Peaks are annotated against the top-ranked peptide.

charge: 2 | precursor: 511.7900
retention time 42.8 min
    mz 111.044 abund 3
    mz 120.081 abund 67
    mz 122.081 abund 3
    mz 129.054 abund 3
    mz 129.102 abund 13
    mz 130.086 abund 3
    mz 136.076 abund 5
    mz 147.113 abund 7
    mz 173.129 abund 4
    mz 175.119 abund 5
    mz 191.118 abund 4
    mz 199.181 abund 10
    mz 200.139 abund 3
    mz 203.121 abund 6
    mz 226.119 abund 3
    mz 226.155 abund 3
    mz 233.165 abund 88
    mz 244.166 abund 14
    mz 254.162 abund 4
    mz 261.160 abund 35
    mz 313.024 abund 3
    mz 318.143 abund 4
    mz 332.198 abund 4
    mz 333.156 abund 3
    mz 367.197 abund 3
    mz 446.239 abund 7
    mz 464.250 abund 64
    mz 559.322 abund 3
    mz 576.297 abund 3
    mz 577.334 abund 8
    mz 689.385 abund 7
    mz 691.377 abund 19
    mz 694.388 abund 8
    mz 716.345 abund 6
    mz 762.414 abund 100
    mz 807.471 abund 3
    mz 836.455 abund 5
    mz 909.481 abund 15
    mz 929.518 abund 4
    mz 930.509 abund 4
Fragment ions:
147.113,y1 +K
367.197,y3 +GY
464.250,y4 +P
577.334,y5 +I
691.377,y6 +N
762.414,y7 +A
909.481,y8 +F
261.160,b2 +LF
332.198,b3 +A
446.239,b4 +N
559.322,b5 +I
129.102,y1-H2O
130.086,y1-NH3
233.165,a2
318.143,int PGY
333.156,int FAN
120.081,immonium F
136.076,immonium Y
Proposed peptides:
1. LFANIPGYK, probability 90%
Monoisotopic mass: 1021.5597 Da
Protein match: Ubiquitin-like modifier-activating enzyme ATG7 (ATG7, O95352)
Taxon: Homo sapiens
Observed mass: 1021.565 Da
Order not shown by the fragments: G7-Y8

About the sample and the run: The sample was taken from Homo sapiens. Fragmentation: HCD.